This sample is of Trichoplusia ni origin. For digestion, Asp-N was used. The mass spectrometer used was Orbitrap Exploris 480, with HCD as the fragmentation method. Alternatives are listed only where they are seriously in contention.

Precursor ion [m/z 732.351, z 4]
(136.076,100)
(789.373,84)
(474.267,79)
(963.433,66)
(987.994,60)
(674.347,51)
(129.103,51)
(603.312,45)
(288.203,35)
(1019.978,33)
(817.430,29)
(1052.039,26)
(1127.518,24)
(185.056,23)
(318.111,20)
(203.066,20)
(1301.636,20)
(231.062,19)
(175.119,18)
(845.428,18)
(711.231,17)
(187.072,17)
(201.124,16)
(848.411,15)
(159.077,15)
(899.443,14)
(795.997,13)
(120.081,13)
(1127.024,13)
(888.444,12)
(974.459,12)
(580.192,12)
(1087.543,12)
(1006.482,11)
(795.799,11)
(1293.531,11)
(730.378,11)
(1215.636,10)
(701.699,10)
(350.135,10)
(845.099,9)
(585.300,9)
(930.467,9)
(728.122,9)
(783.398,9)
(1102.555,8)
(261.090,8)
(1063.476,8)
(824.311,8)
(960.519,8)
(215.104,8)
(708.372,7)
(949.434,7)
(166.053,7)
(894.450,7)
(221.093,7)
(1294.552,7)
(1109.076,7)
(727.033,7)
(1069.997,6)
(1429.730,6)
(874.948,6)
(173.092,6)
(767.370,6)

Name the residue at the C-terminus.
Arginine (R)

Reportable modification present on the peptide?
No, none to report.

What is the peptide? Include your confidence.
DDYGEMIKPEDYRLAEIVDAEGEIR (99%)

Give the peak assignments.
136.076 Imm-Y
159.077 internal-GE-CO
175.119 y1
187.072 internal-GE
203.066 a2
215.104 internal-VD
221.093 internal-YG
231.062 b2
261.090 internal-EM
288.203 y2
318.111 internal-GEM
350.135 internal-YGE
474.267 y4
580.192 b5
585.300 y5-H2O
603.312 y5
674.347 y6
701.699 y18(3+)
711.231 b6
789.373 y7
817.430 y14(2+)
824.311 b7
845.099 y22(3+)
845.428 y22(3+) 13C
874.948 y15(2+)
888.444 y8
899.443 y23(3+)
930.467 y16-H2O(2+)
963.433 b16(2+)
987.994 y17(2+)
1019.978 b17(2+)
1052.039 y18(2+)
1127.024 b19(2+)
1127.518 b19(2+) 13C
1293.531 b11

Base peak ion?
m/z 136.076 is due to Imm-Y, that is, the immonium ion of tyrosine.

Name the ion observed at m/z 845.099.
m/z 845.099: y22(3+), the last 22 residues (GEMIKPEDYRLAEIVDAEGEIR), charge 3+.

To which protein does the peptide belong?
Cleavage and polyadenylation specificity factor subunit 2 (LOC113492478, A0A7E5VBS3), residues 472 to 496.